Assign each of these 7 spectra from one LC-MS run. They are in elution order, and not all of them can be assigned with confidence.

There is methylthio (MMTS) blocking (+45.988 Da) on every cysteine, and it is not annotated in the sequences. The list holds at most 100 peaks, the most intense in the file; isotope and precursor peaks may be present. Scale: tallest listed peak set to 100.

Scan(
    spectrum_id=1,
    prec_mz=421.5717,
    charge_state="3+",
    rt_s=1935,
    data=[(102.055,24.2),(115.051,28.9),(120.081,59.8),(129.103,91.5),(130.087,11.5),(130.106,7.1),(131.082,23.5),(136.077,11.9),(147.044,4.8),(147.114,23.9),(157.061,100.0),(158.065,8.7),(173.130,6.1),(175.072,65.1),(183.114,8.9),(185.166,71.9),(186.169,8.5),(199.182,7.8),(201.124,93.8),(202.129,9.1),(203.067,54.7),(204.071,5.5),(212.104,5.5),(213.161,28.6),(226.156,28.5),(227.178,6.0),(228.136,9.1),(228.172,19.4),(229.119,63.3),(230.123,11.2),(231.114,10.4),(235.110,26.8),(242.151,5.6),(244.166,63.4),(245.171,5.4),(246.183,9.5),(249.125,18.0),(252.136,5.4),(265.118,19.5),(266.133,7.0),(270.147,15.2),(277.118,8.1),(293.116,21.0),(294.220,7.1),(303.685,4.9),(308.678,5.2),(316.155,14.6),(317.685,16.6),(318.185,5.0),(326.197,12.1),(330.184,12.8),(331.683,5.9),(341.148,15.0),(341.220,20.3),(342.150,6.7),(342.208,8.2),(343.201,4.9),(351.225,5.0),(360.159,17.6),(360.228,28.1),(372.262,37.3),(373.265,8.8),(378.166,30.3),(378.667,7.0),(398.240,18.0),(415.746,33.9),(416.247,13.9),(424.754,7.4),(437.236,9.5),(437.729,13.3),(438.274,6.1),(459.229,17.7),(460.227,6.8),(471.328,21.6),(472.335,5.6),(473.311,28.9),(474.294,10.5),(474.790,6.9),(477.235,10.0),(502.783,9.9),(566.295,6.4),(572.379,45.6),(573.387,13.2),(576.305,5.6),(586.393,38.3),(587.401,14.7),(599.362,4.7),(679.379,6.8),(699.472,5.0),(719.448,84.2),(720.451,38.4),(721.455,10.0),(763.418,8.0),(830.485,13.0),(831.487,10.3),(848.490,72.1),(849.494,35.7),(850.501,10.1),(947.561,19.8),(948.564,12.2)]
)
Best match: SDIVEFTVKPK
Assignment confidence: confident
Annotation:
* 129.103 = y1-18
* 719.448 = y6
* 848.490 = y7
* 175.072 = a2
* 244.166 = y2
* 120.081 = immonium F
* 203.067 = b2
* 572.379 = y5
* 720.451 = y6 13C
* 372.262 = y3
* 849.494 = y7 13C
* 415.746 = y7-18^2
* 378.166 = int(EFT)
* 226.156 = y2-18
* 360.228 = y6^2
* 102.055 = immonium E
* 147.114 = y1
* 471.328 = y4
* 947.561 = y8
* 360.159 = int(EFT-18)
* 316.155 = b3
* 416.247 = y7-18^2 13C
* 573.387 = y5 13C
* 830.485 = y7-18
* 948.564 = y8 13C
* 130.087 = y1-17
* 831.487 = y7-18 13C
* 850.501 = y7 13C2
* 477.235 = int(VEFT)
* 721.455 = y6 13C2
* 373.265 = y3 13C
* 424.754 = y7^2
* 130.106 = y1-18 13C
* 472.335 = y4 13C
* 204.071 = b2 13C
* 245.171 = y2 13C
* 351.225 = y6-18^2

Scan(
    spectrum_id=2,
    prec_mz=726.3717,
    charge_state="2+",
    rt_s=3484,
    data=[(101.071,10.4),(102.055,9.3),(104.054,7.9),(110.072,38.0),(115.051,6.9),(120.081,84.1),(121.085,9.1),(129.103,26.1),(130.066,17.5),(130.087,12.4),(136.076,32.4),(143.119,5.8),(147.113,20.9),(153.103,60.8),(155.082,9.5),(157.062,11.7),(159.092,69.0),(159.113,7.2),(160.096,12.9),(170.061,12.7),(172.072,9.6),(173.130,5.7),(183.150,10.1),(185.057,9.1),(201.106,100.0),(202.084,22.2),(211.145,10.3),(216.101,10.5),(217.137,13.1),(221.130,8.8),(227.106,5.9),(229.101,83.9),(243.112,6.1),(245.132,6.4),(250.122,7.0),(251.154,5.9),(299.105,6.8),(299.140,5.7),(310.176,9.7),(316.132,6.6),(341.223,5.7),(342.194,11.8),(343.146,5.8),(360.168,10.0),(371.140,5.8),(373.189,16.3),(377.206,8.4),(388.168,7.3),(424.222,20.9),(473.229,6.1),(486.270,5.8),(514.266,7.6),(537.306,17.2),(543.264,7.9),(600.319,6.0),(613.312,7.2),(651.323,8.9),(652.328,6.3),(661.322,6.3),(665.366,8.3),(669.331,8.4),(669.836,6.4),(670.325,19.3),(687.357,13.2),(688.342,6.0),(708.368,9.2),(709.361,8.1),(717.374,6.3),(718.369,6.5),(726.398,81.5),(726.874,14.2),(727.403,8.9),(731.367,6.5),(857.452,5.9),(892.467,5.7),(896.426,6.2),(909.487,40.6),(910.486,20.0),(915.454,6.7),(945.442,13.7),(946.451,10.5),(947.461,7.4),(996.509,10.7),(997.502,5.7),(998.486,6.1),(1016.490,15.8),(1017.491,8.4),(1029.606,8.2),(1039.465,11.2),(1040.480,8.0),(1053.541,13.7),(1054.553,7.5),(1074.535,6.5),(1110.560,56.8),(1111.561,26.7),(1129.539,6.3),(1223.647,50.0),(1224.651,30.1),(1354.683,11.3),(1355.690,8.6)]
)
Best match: PMLGGSPFQINYK
Assignment confidence: confident
Annotation:
* 201.106 = a2
* 120.081 = immonium F
* 229.101 = b2
* 1110.560 = y10
* 1223.647 = y11
* 909.487 = y7
* 136.076 = immonium Y
* 1224.651 = y11 13C
* 1111.561 = y10 13C
* 129.103 = y1-18
* 202.084 = int(GGS)
* 147.113 = y1
* 424.222 = y3
* 910.486 = y7 13C
* 537.306 = y4
* 373.189 = int(PFQ)
* 1053.541 = y9
* 217.137 = int(ML-28)
* 130.087 = y1-17
* 1354.683 = y12
* 996.509 = y8
* 101.071 = immonium Q
* 310.176 = y2
* 121.085 = immonium F 13C
* 1355.690 = y12 13C
* 669.331 = y12-17^2
* 665.366 = y5
* 543.264 = b6
* 104.054 = immonium M
* 1054.553 = y9 13C
* 115.051 = int(GG)
* 915.454 = b9
* 245.132 = int(ML)
* 669.836 = y12-17^2 13C
* 717.374 = precursor-18^2
* 600.319 = int(PFQIN)
* 486.270 = int(PFQI)
* 892.467 = y7-17

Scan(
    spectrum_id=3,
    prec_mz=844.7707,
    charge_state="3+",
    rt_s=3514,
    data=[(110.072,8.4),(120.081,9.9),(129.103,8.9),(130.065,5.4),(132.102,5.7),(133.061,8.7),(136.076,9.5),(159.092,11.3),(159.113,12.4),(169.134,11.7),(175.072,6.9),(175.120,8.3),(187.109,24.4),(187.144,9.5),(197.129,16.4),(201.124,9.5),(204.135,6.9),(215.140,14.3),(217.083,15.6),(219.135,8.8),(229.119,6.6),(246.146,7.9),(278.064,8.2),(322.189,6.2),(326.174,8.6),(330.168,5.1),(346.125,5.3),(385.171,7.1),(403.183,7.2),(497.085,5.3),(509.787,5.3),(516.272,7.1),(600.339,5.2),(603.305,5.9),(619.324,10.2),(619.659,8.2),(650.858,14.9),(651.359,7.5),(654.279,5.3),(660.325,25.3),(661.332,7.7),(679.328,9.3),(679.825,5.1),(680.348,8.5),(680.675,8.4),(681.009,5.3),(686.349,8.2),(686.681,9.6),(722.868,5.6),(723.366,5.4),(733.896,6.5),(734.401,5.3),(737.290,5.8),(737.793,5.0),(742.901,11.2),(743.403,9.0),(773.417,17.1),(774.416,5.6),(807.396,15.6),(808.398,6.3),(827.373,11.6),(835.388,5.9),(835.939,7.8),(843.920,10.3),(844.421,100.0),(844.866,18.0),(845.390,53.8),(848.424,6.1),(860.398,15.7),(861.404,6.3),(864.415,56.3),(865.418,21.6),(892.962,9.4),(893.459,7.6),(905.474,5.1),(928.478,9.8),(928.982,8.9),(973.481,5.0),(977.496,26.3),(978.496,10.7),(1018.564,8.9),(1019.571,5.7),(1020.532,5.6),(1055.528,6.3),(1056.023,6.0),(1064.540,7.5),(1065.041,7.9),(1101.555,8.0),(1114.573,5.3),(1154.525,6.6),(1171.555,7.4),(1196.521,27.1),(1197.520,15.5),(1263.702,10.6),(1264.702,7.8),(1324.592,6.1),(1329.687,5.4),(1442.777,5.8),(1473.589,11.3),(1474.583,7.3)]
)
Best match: HATRPPLPTLDTPSWNANSAVSSI
Assignment confidence: confident
Annotation:
* 660.325 = y7-17
* 650.858 = b12^2
* 159.092 = immonium W
* 742.901 = b14^2
* 928.478 = b17^2
* 201.124 = y2-18
* 892.962 = b16^2
* 743.403 = b14^2 13C
* 928.982 = b17^2 13C
* 219.135 = y2
* 110.072 = immonium H
* 1065.041 = b20^2 13C
* 835.939 = b15^2
* 661.332 = y7-17 13C
* 893.459 = b16^2 13C
* 651.359 = b12^2 13C
* 1064.540 = b20^2
* 733.896 = b14-18^2
* 1055.528 = b20-18^2
* 1056.023 = b20-18^2 13C
* 132.102 = y1
* 734.401 = b14-18^2 13C
* 600.339 = b11^2

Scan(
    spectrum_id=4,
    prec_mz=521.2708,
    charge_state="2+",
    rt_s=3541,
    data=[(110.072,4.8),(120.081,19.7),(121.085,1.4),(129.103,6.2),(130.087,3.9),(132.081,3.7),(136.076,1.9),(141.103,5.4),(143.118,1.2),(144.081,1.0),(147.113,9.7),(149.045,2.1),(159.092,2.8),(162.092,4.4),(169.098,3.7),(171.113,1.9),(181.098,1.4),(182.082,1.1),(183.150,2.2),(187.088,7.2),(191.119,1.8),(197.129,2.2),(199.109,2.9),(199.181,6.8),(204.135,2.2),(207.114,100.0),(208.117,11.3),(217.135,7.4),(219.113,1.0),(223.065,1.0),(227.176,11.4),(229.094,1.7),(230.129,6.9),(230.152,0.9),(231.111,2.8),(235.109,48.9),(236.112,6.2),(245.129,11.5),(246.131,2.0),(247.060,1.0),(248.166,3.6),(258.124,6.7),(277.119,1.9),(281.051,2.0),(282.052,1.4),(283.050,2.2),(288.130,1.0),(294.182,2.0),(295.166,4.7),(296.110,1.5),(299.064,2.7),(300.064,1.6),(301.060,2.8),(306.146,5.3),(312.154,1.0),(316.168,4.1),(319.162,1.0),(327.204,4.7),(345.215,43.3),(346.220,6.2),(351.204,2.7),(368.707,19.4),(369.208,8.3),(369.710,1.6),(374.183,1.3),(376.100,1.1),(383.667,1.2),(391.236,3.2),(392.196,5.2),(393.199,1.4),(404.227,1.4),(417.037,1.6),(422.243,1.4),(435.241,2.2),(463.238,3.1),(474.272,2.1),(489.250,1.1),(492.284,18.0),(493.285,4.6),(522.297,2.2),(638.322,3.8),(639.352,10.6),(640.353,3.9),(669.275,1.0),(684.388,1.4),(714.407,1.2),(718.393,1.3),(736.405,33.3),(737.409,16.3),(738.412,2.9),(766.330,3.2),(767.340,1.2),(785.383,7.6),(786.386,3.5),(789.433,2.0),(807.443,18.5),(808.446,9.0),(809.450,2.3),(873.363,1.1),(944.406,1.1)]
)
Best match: SFAPFFPTK
Assignment confidence: fairly confident
Annotation:
* 207.114 = a2
* 235.109 = b2
* 345.215 = y3
* 736.405 = y6
* 120.081 = immonium F
* 368.707 = y6^2
* 807.443 = y7
* 492.284 = y4
* 737.409 = y6 13C
* 245.129 = int(PF)
* 208.117 = a2 13C
* 639.352 = y5
* 147.113 = y1
* 808.446 = y7 13C
* 369.208 = y6^2 13C
* 217.135 = int(PF-28)
* 346.220 = y3 13C
* 236.112 = b2 13C
* 129.103 = y1-18
* 141.103 = int(AP-28)
* 306.146 = b3
* 392.196 = int(PFF)
* 327.204 = y3-18
* 493.285 = y4 13C
* 316.168 = int(FAP)
* 640.353 = y5 13C
* 130.087 = y1-17
* 169.098 = int(AP)
* 463.238 = int(FAPF)
* 738.412 = y6 13C2
* 199.109 = int(PT)
* 809.450 = y7 13C2
* 474.272 = y4-18
* 789.433 = y7-18
* 246.131 = int(PF) 13C
* 171.113 = int(PT-28)
* 191.119 = int(FA-28)
* 369.710 = y6^2 13C2
* 393.199 = int(PFF) 13C
* 121.085 = immonium F 13C
* 404.227 = y7^2
* 181.098 = int(PT-18)
* 718.393 = y6-18
* 489.250 = int(PFFP)
* 219.113 = int(FA)
* 230.152 = y2-18

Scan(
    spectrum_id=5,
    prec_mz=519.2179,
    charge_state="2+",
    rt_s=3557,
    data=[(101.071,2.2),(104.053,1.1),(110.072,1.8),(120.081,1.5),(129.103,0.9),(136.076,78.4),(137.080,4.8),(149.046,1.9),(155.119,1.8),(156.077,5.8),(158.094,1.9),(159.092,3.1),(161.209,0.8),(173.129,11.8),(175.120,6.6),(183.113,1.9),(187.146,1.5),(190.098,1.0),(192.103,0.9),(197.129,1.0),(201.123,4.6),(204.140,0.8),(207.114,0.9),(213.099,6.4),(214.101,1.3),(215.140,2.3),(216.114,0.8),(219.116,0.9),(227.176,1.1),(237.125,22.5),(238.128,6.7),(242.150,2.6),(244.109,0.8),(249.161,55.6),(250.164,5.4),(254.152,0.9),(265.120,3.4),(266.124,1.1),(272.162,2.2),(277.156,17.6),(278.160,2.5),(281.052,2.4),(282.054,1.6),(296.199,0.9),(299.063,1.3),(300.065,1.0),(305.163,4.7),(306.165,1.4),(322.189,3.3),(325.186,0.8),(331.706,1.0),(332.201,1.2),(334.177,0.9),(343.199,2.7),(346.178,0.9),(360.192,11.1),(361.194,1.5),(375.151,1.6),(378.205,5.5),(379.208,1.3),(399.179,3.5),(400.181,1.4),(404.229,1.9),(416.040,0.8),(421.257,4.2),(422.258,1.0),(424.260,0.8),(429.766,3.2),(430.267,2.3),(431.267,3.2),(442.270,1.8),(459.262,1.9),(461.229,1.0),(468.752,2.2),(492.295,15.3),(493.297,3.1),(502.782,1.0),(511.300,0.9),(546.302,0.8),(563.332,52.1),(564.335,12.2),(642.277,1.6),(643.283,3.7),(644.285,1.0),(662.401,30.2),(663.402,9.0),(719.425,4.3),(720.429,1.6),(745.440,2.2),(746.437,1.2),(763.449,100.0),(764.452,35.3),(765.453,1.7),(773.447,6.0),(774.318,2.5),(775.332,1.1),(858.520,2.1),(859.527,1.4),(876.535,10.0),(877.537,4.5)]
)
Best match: TYMGWWGH
Assignment confidence: tentative
Annotation:
* 136.076 = immonium Y
* 237.125 = a2
* 238.128 = a2 13C
* 213.099 = y2
* 156.077 = y1
* 137.080 = immonium Y 13C
* 399.179 = y3
* 265.120 = b2
* 159.092 = immonium W
* 110.072 = immonium H
* 642.277 = y5
* 375.151 = int(MGW)
* 400.181 = y3 13C
* 214.101 = y2 13C
* 266.124 = b2 13C
* 104.053 = immonium M

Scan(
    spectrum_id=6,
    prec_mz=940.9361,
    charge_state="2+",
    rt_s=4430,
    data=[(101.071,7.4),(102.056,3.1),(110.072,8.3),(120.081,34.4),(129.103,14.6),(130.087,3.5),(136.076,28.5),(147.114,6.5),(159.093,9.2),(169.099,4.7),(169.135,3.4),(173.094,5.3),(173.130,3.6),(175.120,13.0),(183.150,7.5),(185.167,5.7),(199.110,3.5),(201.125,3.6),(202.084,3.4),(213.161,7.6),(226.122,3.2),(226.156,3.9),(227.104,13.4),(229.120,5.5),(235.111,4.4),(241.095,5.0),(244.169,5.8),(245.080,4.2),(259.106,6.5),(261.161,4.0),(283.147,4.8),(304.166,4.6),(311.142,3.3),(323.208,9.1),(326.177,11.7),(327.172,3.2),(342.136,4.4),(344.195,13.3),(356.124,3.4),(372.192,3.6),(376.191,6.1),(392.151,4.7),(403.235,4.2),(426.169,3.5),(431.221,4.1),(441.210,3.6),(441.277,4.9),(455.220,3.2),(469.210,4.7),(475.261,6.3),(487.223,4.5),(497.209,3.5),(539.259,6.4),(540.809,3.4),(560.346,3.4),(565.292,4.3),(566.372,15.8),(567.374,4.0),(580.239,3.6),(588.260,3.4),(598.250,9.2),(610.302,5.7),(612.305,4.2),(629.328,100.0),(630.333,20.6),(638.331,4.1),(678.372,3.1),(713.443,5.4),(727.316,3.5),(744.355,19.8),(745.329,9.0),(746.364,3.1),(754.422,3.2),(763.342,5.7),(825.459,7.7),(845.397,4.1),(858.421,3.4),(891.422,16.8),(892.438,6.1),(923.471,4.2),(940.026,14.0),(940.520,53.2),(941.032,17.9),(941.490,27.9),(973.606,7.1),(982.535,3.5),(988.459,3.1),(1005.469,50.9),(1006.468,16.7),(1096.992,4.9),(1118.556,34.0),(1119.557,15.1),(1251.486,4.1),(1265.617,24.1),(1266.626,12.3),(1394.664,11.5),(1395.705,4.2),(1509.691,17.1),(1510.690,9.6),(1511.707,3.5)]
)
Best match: GGSGLDEFINFDPEVER
Assignment confidence: confident
Annotation:
* 629.328 = y5
* 1005.469 = y8
* 120.081 = immonium F
* 1118.556 = y9
* 1265.617 = y10
* 630.333 = y5 13C
* 744.355 = y6
* 1509.691 = y12
* 891.422 = y7
* 1006.468 = y8 13C
* 1119.557 = y9 13C
* 227.104 = int(PE)
* 344.195 = a5
* 175.120 = y1
* 1266.626 = y10 13C
* 1394.664 = y11
* 1510.690 = y12 13C
* 598.250 = b7-18
* 745.329 = b8-18
* 259.106 = b4
* 763.342 = b8
* 229.120 = int(LD)
* 241.095 = b4-18
* 469.210 = b6-18
* 304.166 = y2
* 487.223 = b6
* 245.080 = int(DE)
* 403.235 = y3
* 612.305 = y5-17
* 261.161 = int(FI)
* 201.125 = int(LD-28)
* 372.192 = b5
* 199.110 = int(PE-28)
* 202.084 = b3
* 455.220 = int(PEVE)
* 988.459 = y8-17
* 102.056 = immonium E

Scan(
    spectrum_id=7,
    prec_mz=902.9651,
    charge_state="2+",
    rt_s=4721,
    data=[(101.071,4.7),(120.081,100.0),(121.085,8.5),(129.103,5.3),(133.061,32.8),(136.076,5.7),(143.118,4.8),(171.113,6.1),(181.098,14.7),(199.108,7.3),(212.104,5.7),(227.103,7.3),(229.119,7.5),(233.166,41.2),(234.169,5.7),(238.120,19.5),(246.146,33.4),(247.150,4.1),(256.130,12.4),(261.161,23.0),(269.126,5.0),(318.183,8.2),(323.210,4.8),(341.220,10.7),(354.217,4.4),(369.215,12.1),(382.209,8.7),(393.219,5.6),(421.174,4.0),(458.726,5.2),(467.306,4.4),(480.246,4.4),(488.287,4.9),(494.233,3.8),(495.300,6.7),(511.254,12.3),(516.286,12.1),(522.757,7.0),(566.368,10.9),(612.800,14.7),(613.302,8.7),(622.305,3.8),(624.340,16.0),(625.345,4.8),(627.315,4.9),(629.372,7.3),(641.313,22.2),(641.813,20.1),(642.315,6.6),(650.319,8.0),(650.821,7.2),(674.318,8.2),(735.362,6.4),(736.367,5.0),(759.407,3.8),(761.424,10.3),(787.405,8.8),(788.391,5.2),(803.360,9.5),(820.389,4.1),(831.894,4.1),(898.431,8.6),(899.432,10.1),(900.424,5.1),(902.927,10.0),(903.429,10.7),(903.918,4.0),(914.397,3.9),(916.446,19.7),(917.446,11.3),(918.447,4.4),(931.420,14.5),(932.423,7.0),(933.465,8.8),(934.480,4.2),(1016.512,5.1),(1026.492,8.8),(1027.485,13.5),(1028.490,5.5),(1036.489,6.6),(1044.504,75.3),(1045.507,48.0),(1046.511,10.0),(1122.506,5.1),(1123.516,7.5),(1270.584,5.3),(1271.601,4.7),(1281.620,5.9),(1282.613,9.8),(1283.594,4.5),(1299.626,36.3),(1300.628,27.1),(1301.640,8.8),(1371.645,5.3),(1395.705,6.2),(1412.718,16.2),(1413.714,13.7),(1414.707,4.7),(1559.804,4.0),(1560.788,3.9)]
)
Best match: LPNGLEYEQPTGLFIN
Assignment confidence: fairly confident
Annotation:
* 120.081 = immonium F
* 1044.504 = b9
* 1045.507 = b9 13C
* 233.166 = int(LF-28)
* 1299.626 = b12
* 246.146 = y2
* 133.061 = y1
* 1300.628 = b12 13C
* 261.161 = int(LF)
* 916.446 = b8
* 238.120 = int(PTG-18)
* 1412.718 = b13
* 624.340 = b6
* 181.098 = int(PT-18)
* 1413.714 = b13 13C
* 1027.485 = b9-17
* 256.130 = int(PTG)
* 511.254 = int(PNGLE)
* 369.215 = int(PTGL)
* 516.286 = int(PTGLF)
* 917.446 = b8 13C
* 761.424 = y7
* 899.432 = b8-17
* 1046.511 = b9 13C2
* 1282.613 = b12-17
* 1026.492 = b9-18
* 787.405 = b7
* 1301.640 = b12 13C2
* 382.209 = b4
* 898.431 = b8-18
* 121.085 = immonium F 13C
* 674.318 = int(PNGLEY)
* 318.183 = int(GLF)
* 229.119 = y2-17
* 199.108 = int(PT)
* 629.372 = int(PTGLFI)
* 495.300 = b5
* 1395.705 = b13-17
* 171.113 = int(GL)
* 1281.620 = b12-18
* 234.169 = int(LF-28) 13C
* 212.104 = int(PN)
* 136.076 = immonium Y
* 393.219 = y3
* 1028.490 = b9-17 13C
* 1016.512 = a9
* 269.126 = int(PNG)
* 488.287 = y4-18
* 143.118 = int(GL-28)
* 625.345 = b6 13C
* 1414.707 = b13 13C2
* 101.071 = immonium Q
* 918.447 = b8 13C2
* 354.217 = a4
* 247.150 = y2 13C
* 1559.804 = b14
* 421.174 = int(YEQ)
* 759.407 = a7

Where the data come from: The sample analysed here came from Saccharomyces cerevisiae. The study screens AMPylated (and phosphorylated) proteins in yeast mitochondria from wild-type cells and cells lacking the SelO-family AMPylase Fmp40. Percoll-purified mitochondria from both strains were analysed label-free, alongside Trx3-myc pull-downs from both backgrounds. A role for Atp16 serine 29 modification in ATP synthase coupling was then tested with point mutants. The sample: material: mitochondria; method: Orbitrap Exploris 480, DDA positive mode. Digest: trypsin.